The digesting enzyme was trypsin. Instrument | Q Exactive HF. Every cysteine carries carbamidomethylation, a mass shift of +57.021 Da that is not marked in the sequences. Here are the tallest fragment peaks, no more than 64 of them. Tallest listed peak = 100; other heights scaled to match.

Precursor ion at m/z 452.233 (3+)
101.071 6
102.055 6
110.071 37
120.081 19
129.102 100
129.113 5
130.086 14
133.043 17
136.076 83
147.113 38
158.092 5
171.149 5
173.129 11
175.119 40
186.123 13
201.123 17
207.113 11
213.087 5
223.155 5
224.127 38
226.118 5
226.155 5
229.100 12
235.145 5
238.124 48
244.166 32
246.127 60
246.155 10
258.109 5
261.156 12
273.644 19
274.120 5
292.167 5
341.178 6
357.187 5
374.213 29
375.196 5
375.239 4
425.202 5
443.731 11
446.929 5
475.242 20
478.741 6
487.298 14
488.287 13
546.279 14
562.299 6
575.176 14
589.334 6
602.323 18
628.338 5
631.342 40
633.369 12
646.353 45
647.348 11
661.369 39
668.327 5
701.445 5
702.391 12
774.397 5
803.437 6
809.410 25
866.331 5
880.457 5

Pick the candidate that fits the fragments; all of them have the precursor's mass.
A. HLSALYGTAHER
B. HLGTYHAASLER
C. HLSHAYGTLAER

C (HLSHAYGTLAER). Ion matches (b and y): 1 for A, 2 for B and 11 for C.

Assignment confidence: very strong, 99%
Peaks accounted for: 102.055 is imm. E | 110.071 is imm. H | 129.113 is imm. R | 136.076 is imm. Y | 158.092 is y1-NH3 | 175.119 is y1 | 223.155 is a2 | 238.124 is b4++ | 273.644 is b5++ | 357.187 is y3-H2O | 375.196 is y3 | 425.202 is b8-H2O++ | 475.242 is b4 | 488.287 is y4 | 546.279 is b5 | 589.334 is y5 | 628.338 is y6-H2O | 646.353 is y6 | 809.410 is y7 | 880.457 is y8